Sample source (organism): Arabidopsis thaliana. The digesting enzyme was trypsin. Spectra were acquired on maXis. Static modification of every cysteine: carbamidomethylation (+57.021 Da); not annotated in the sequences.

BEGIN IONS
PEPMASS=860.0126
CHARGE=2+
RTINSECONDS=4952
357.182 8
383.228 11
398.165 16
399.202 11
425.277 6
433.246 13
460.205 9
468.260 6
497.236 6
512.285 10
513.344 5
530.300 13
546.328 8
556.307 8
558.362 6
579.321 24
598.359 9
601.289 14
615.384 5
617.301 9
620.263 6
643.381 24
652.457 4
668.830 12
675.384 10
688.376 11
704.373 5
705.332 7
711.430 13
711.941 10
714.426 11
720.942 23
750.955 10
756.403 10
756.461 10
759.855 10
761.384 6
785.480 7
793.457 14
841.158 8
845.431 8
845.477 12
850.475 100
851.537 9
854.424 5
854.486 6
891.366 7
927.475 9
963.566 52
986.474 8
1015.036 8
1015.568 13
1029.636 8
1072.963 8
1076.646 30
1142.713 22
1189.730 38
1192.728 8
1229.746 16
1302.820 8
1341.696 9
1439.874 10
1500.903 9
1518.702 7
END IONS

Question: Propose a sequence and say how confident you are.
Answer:
1. FAPTLLLLGTLIYGAR - secure, 99%

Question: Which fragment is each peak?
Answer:
internal APTL: 383.228
b4-H2O: 399.202
internal PTLL: 425.277
b5-H2O: 512.285
b5: 530.300
y5: 579.321
a6: 615.384
b6: 643.381
y6-NH3: 675.384
y14²⁺: 750.955
b7: 756.461
y7: 793.457
y8: 850.475
b8-H2O: 851.537
y9: 963.566
y10: 1076.646
y11: 1189.730
y12: 1302.820
y14: 1500.903

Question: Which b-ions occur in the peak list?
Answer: b5, b6 and b7.

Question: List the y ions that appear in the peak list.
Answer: y5, y7, y8, y9, y10, y11, y12 and y14.